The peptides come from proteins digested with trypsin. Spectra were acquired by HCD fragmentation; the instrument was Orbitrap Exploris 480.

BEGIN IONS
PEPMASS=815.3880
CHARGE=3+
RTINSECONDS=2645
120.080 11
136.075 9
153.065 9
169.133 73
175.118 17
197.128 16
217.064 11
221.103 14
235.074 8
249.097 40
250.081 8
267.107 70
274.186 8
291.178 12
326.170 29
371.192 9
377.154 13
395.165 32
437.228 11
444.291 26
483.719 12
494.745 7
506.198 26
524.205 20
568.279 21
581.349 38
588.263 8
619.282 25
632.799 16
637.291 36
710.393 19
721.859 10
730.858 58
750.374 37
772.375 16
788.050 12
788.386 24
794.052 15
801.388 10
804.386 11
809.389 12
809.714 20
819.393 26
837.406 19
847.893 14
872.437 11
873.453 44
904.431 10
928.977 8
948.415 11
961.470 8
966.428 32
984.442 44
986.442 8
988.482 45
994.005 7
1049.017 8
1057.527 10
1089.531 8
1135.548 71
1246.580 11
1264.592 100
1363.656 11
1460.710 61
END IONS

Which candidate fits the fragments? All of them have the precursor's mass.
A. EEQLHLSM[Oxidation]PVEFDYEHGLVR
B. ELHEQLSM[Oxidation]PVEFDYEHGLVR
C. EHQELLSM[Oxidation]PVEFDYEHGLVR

Candidate C.

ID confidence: 99%
Peak identities:
imm(F)	120.080
imm(Y)	136.075
internal-PV-CO	169.133
y1	175.118
internal-PV	197.128
internal-SM[Oxidation]-H2O	217.064
internal-SM[Oxidation]	235.074
b2-H2O	249.097
b2	267.107
y2	274.186
y5²⁺	291.178
internal-PVE	326.170
internal-QEL	371.192
b3-H2O	377.154
b3	395.165
y7²⁺	437.228
y4	444.291
b8-H2O²⁺	483.719
y8²⁺	494.745
b4-H2O	506.198
b4	524.205
y9²⁺	568.279
y5	581.349
internal-PVEFD	588.263
b5-H2O	619.282
y10²⁺	632.799
b5	637.291
y6	710.393
y12-H2O²⁺	721.859
y12²⁺	730.858
b6	750.374
y19³⁺	772.375
precursor-CH4SO³⁺	794.052
precursor-H2O³⁺	809.389
precursor-NH3³⁺	809.714
b7-H2O	819.393
b7	837.406
y14²⁺	847.893
y15-CH4SO²⁺	872.437
y7	873.453
y15²⁺	904.431
b8-H2O	966.428
b8	984.442
y8	988.482
y18-CH4SO²⁺	1057.527
y18²⁺	1089.531
y9	1135.548
y10-H2O	1246.580
y10	1264.592
y11	1363.656
y12	1460.710